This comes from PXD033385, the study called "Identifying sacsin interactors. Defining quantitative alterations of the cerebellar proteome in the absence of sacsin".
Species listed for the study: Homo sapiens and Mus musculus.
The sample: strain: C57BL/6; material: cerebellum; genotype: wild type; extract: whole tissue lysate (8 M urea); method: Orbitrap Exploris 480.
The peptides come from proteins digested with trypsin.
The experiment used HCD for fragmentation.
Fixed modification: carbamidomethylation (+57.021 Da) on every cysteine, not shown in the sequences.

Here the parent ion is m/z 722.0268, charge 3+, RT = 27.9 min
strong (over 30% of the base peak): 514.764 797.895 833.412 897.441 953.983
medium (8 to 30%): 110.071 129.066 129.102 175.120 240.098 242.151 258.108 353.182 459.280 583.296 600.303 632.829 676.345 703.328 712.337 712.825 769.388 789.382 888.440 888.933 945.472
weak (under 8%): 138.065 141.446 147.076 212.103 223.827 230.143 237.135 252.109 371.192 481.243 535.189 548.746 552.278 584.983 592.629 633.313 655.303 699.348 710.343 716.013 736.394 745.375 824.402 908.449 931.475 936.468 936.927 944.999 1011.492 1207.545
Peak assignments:
m/z 110.071: H immonium
m/z 129.066: internal AG
m/z 175.120: y1
m/z 230.143: y3++
m/z 237.135: internal VH
m/z 240.098: b2-H2O
m/z 242.151: internal QL
m/z 258.108: b2
m/z 353.182: b3-H2O
m/z 371.192: b3
m/z 459.280: y3
m/z 481.243: b4-H2O
m/z 514.764: y9++
m/z 552.278: b5-H2O
m/z 583.296: y10++
m/z 632.829: y11++
m/z 676.345: y12++
m/z 716.013: precursor-H2O+++
m/z 769.388: y13++
m/z 789.382: y14-NH3++
m/z 797.895: y14++
m/z 824.402: y15-H2O++
m/z 833.412: y15++
m/z 888.440: y16-H2O++
m/z 888.933: y16-NH3++
m/z 897.441: y16++
m/z 931.475: y8
m/z 945.472: y17-NH3++
m/z 953.983: y17++
m/z 1011.492: y9-NH3
Top hit: EQLQAGWSVHPGAQTDRQR
Confidence: 99%
Modified residues: none | Monoisotopic mass: 2163.0570 Da | Explained intensity: 79% | Bonds covered: 12 of 18 | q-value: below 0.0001 | Protein's organism: Mus musculus | Measured neutral mass: 2163.059 Da | Residues the ladder does not order: E1-Q2, G12-D16, R17-Q18